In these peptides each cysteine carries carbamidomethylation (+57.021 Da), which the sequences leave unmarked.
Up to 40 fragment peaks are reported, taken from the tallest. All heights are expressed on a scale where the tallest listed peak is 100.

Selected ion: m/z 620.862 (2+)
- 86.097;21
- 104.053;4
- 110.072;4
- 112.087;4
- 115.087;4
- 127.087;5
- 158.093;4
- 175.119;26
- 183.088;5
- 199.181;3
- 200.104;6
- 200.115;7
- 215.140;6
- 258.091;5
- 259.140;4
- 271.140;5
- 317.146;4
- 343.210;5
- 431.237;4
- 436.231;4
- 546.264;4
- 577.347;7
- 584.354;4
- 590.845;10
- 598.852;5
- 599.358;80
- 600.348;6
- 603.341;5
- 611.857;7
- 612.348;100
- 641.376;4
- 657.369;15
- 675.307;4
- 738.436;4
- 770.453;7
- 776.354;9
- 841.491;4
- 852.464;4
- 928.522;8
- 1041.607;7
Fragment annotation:
175.119 → y1
600.348 → y6
657.369 → y7
770.453 → y8
841.491 → y9
928.522 → y10
1041.607 → y11
200.115 → b1
584.354 → b5
641.376 → b6
852.464 → b9
158.093 → y1-NH3
259.140 → y2-NH3
611.857 → precursor-H2O++
612.348 → precursor-NH3++
215.140 → LT internal
86.097 → L/I immonium
112.087 → R-NH3 immonium
Top candidate: [Carbamyl]-RLSALGPGGLTR
Assignment confidence: 85%
Close rivals: nothing close
PTMs: carbamylation on the N-terminus | Molecular formula: C52H93N19O16 | Theoretical neutral mass: 1239.7048 Da | Intensity explained: 56% | Bond coverage: 8 of 11 | Protein match: DNA-directed RNA polymerase subunit beta (rpoB, A0A0S4KTQ2) | Protein positions: 536-547 | Taxon: Candidatus Nitrospira | Order taken from the database: P7-G9, L10-T11

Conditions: Species sampled: Candidatus Nitrospira inopinata. Protease for the digest: trypsin. Acquired on Q Exactive HF with HCD.